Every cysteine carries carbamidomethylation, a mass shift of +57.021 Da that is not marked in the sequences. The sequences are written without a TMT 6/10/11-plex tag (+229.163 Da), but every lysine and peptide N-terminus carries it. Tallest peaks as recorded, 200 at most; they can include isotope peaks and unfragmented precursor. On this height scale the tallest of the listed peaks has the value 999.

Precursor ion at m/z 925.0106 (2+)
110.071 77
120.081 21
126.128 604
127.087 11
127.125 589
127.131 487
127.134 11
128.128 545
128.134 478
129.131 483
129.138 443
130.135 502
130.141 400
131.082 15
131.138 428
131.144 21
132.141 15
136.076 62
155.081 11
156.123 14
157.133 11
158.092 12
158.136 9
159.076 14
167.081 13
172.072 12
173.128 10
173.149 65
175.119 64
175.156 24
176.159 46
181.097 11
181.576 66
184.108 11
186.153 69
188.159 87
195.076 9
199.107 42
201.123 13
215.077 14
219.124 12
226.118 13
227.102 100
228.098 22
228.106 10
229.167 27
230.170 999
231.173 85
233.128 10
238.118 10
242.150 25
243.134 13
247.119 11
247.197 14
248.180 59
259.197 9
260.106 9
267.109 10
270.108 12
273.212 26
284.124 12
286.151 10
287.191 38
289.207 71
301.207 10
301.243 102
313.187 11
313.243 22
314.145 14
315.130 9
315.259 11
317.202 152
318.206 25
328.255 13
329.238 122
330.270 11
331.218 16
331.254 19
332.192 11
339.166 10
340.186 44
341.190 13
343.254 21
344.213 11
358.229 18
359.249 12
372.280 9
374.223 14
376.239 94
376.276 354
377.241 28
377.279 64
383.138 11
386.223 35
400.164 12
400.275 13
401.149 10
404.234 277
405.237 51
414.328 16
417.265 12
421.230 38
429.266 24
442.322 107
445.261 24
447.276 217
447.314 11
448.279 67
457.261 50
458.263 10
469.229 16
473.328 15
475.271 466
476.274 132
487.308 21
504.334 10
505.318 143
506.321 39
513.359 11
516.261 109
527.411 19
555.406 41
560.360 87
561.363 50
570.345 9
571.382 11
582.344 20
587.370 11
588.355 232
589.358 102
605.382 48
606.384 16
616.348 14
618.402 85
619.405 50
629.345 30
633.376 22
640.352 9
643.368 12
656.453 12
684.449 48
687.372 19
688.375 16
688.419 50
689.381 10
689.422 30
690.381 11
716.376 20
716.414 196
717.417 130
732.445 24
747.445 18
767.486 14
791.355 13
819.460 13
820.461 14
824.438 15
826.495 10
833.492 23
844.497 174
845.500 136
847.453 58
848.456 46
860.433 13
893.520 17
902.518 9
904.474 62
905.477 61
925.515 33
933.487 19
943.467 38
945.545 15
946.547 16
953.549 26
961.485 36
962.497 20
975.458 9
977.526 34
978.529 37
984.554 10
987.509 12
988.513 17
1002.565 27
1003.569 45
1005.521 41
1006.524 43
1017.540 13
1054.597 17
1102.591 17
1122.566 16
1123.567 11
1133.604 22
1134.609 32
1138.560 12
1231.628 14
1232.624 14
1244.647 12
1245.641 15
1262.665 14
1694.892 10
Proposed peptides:
1) SSAIQMGTPELEK - high, 99%
Mods: only the fixed ones | Molecular formula: C74[13C]8H139N17[15N]2O26S | Mass error: -0.1 ppm | Intensity explained: 79% | Backbone bonds with an ion: 12 of 12 | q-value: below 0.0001 | Precursor neutral mass: 1848.007 Da | Order not fixed by the main ion series: none
Identified fragments:
- 126.13: reporter
- 127.13: reporter
- 127.13: reporter
- 127.13: reporter
- 128.13: reporter
- 128.13: reporter
- 129.13: reporter
- 129.14: reporter
- 130.14: reporter
- 130.14: reporter
- 131.08: internal-SA-28
- 131.14: reporter
- 131.14: reporter
- 132.14: reporter+i
- 159.08: internal-SA
- 181.10: internal-TP-18
- 199.11: internal-TP
- 227.10: internal-PE
- 228.11: internal-PE+i
- 230.17: whole tag
- 231.17: whole tag+i
- 242.15: internal-IQ
- 243.13: internal-EL
- 260.11: internal-QM
- 289.21: a1
- 313.19: internal-AIQ
- 317.20: b1
- 318.21: b1+i
- 340.19: internal-PEL
- 341.19: internal-PEL+i
- 359.25: y1-17
- 376.24: a2
- 376.28: y1
- 377.24: a2+i
- 377.28: y1+i
- 386.22: b2-18
- 404.23: b2
- 405.24: b2+i
- 447.28: a3
- 448.28: a3+i
- 457.26: b3-18
- 458.26: b3-18+i
- 469.23: internal-PELE
- 475.27: b3
- 476.27: b3+i
- 487.31: y2-18
- 505.32: y2
- 506.32: y2+i
- 560.36: a4
- 561.36: a4+i
- 570.35: b4-18
- 588.36: b4
- 589.36: b4+i
- 618.40: y3
- 619.41: y3+i
- 688.42: a5
- 689.42: a5+i
- 716.41: b5
- 717.42: b5+i
- 747.45: y4
- 819.46: a6
- 826.50: y5-18
- 844.50: y5
- 845.50: y5+i
- 847.45: b6
- 848.46: b6+i
- 904.47: b7
- 905.48: b7+i
- 945.55: y6
- 946.55: y6+i
- 977.53: a8
- 978.53: a8+i
- 984.55: y7-18
- 987.51: b8-18
- 1002.57: y7
- 1005.52: b8
- 1006.52: b8+i
- 1133.60: y8
- 1231.63: b10
- 1232.62: b10+i
- 1244.65: y9-17
- 1245.64: y9-17+i

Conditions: Sample: Mus musculus. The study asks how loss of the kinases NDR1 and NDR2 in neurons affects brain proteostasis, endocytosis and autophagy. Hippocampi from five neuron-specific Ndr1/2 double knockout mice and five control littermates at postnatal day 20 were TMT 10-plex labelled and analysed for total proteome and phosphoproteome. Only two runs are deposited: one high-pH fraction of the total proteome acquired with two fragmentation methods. The proteins underwent trypsin digestion. Acquisition: HCD on Orbitrap Eclipse.